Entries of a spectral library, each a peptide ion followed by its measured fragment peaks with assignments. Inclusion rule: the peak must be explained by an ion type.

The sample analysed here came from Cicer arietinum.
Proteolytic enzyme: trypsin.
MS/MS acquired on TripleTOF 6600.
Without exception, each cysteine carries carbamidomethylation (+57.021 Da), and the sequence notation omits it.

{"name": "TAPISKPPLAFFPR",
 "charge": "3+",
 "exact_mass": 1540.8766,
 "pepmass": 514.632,
 "masses": [120.078, 145.095, 173.095, 272.170, 424.241, 472.768, 637.351, 750.421, 792.452, 847.465, 944.535, 1159.657, 1369.807],
 "heights": [15, 46, 15, 15, 23, 38, 44, 31, 15, 23, 61, 6, 100],
 "ion": ["imm(F)", "a2", "b2", "y2", "y7++", "y8++", "y5", "y6", "b8", "y7", "y8", "y10", "y12"]}
Probability: 99%